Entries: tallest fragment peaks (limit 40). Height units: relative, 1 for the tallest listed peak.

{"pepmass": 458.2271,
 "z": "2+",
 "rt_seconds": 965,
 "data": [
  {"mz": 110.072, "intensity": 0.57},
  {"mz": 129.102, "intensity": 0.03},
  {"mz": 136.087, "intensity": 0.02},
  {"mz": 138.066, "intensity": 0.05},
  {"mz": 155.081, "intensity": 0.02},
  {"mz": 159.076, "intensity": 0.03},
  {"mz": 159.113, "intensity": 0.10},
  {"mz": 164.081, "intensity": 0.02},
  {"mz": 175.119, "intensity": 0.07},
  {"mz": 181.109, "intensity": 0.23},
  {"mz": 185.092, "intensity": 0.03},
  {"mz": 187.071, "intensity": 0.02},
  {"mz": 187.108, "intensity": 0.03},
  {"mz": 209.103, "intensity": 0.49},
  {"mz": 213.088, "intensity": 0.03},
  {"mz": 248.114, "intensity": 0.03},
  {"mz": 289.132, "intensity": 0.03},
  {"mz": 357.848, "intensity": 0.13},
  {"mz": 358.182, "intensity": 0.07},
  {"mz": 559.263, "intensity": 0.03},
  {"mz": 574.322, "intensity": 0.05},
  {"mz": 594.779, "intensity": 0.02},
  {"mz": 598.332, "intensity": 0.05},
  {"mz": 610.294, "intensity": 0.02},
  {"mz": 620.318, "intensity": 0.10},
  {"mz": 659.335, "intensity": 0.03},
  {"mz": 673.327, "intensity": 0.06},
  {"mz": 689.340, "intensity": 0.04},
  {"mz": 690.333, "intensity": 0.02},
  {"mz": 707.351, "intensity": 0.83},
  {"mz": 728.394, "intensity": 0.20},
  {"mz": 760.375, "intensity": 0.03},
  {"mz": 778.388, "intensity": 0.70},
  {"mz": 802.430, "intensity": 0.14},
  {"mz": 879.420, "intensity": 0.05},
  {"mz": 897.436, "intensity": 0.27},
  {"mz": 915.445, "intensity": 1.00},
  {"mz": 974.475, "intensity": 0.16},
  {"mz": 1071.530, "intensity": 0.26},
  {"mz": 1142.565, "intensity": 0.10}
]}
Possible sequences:
1. HASGTGVMR (secure)
PTMs: none | Molecular formula: C36H62N14O12S | Calculated mass: 914.4392 Da | Precursor mass error: +0.5 ppm | Bonds covered: 5 of 8 | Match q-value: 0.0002 | Source protein: Protein sel-1 homolog 1 (SEL1L, Q9UBV2) | Location: 529-537 | Species: Homo sapiens
Fragment ions:
110.072: imm. H
159.076: int. AS
175.119: y1
181.109: a2
209.103: b2
289.132: y2-NH3
610.294: b7
620.318: y6
689.340: y7-H2O
707.351: y7
760.375: y8-H2O
778.388: y8
915.445: prec

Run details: Derived from Homo sapiens. Experimental condition: extract: MHC class I immunoprecipitated peptides. No enzymatic digestion preceded the measurement of these peptides. Spectra were acquired on orbitrap.